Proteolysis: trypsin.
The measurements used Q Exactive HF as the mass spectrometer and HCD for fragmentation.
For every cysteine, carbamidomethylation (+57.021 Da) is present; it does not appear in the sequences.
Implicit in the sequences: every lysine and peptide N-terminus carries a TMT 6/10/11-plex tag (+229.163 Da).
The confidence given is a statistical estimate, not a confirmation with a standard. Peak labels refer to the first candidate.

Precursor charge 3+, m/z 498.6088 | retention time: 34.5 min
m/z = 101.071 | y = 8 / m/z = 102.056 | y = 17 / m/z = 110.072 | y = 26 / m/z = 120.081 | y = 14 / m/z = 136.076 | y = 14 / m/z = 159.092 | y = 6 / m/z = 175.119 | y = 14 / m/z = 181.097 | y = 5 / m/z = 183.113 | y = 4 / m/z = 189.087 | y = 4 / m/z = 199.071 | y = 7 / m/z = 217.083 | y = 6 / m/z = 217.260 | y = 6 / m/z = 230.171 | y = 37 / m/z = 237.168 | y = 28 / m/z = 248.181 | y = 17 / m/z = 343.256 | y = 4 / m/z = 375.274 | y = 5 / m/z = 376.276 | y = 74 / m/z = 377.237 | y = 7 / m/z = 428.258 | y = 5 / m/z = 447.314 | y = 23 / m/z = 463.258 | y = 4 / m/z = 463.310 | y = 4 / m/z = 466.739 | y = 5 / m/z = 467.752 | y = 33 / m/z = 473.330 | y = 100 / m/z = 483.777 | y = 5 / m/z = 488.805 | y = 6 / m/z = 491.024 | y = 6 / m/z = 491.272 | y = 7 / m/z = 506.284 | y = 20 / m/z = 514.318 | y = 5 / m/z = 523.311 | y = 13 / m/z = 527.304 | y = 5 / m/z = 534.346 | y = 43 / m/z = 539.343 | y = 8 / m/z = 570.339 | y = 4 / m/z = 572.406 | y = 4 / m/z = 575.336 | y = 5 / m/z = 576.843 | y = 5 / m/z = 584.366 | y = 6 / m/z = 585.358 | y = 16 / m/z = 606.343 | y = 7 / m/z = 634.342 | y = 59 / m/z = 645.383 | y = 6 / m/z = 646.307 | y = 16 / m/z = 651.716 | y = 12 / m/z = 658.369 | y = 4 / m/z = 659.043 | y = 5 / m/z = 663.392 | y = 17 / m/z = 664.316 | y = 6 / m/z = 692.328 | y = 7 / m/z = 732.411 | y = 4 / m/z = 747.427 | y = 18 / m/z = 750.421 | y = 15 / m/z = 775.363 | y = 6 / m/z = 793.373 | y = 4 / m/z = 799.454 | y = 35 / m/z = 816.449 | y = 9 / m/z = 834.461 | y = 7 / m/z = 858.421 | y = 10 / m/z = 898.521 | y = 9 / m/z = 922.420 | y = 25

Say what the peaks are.
376.276 y1 +K | 473.330 y2 +P | 237.168 y2^2+ | 692.328 b3 +EM(ox)W | 793.373 b4 +T | 922.420 b5 +E | 775.363 b4-H2O | 858.421 b5-CH4SO | 102.056 imm. E | 159.092 imm. W | 230.171 cleaved tag

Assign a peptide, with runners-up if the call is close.
  EM(ox)WTEVPK | near certain, 99%

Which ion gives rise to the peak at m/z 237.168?
You are looking at y2^2+ at m/z 237.168, which corresponds to the last 2 residues (PK), charge 2+.

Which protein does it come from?
snRNP core protein D2 (Snrpd2, A0ABK0LAP5), residues 72 to 79.